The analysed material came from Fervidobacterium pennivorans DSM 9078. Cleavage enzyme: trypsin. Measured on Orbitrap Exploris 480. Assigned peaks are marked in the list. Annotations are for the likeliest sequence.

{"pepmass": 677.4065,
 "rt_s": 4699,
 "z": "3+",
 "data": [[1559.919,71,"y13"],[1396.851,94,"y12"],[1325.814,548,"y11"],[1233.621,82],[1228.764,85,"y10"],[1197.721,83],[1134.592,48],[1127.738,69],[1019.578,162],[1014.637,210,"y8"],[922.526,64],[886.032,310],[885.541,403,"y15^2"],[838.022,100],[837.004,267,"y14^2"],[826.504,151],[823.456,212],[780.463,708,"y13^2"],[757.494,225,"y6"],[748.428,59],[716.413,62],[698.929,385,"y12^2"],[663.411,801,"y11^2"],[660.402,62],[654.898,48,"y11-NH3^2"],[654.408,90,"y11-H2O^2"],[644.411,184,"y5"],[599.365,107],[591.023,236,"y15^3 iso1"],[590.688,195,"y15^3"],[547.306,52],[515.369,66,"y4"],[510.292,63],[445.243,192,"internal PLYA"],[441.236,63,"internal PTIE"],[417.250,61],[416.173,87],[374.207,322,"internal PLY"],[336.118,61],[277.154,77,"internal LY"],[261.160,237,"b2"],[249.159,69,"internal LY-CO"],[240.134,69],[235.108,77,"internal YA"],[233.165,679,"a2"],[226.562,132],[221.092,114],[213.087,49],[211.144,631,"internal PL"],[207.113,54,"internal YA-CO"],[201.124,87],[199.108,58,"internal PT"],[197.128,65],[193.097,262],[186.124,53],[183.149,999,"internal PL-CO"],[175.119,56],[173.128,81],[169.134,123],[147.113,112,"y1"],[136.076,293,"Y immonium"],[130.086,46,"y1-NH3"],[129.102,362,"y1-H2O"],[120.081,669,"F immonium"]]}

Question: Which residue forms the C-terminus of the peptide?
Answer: Residue: lysine (K).

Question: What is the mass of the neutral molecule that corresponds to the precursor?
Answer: The value is 2029.198 Da, the product of (m/z − 1.00728) and 3.

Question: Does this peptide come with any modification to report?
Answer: None to report.

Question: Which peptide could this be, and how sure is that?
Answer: IFPLYAPTIEKIEVLRK
ID confidence: 99%
Likely also present: GYDPVYLLEASK, 2+, precursor 677.85. Ions: 221.092 (b2); 336.118 (b3); 547.306 (y5); 823.456 (y7); 922.526 (y8); 1019.578 (y9)